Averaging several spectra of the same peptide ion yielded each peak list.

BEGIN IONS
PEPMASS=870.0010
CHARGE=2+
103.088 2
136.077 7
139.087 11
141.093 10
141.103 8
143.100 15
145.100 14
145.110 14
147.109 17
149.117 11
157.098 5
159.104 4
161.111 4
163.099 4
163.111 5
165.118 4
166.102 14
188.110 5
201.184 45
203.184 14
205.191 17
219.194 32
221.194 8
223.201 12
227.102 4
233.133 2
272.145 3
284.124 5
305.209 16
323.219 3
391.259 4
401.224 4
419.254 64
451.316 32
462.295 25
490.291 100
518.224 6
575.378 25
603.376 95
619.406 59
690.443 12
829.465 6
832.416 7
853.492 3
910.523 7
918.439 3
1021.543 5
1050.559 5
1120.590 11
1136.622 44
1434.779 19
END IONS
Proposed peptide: (itraq8)-NALPEGYAPAK(itraq8)
Estimated confidence: firm
Modifications: an iTRAQ 8-plex tag on the N-terminus and an iTRAQ 8-plex tag on K11
Chemical formula: C65[13C]14H127N19[15N]2O22
Share of listed intensity explained: 61%
Bond coverage: 7 of 10
Protein match: Phosphodiesterase YfcE (yfcE, P67095)
Residues: 45-55
Taxon: Escherichia coli
Order taken from the database: P4-E5, G6-Y7, P9-A10
Fragment ions: 451.32 is y1 | 619.41 is y3 | 690.44 is y4 | 910.52 is y6 | 1136.62 is y8 | 419.25 is b1 | 490.29 is b2 | 603.38 is b3 | 829.47 is b5 | 1120.59 is b8 | 391.26 is a1 | 462.30 is a2 | 575.38 is a3 | 227.10 is int(PE) | 284.12 is int(PEG) | 518.22 is int(PEGYA) | 136.08 is Imm-Y | 305.21 is whole tag

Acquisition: The sample was sourced from Escherichia coli. Fragmentation technique: HCD.